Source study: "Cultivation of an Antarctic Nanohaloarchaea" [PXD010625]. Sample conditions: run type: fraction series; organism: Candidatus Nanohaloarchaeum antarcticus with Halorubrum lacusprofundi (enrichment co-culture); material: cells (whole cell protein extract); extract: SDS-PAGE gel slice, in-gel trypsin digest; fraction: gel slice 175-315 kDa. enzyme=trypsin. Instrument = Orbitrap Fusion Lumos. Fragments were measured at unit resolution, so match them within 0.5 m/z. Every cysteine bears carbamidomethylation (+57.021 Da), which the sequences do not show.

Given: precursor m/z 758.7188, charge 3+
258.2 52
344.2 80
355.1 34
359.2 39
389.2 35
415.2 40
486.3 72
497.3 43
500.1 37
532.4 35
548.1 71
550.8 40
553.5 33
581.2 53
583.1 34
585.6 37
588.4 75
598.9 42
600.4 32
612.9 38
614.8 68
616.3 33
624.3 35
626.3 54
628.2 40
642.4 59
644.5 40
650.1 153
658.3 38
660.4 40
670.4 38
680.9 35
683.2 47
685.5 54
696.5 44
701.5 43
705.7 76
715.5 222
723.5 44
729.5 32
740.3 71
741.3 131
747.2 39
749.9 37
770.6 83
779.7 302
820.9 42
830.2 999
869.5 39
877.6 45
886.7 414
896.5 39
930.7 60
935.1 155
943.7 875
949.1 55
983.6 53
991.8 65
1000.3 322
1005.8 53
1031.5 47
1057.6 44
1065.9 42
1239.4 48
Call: GSMLNLTQMAGAVGQQAVRGER (firm)
Modifications: none | Chemical formula: C92H160N32O31S2 | Theoretical neutral mass: 2273.1369 Da | Precursor error: -1.0 ppm | Bond coverage: 5 of 21 | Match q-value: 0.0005 | Neutral mass: 2273.135 Da | Stretches of unproven order: G1-L4, L6-T7, A10-R22
Peak annotations: y16++ or b17++ = 830.2 | y18++ or y8 = 943.7 | y17++ = 886.7 | y9 or y19++ = 1000.3 | y15++ = 779.7 | y14++ = 715.5 | y13++ = 650.1 | y15-H2O++ = 770.6 | y6++ or y3-NH3 = 344.2 | b3-H2O = 258.2 | b4 = 389.2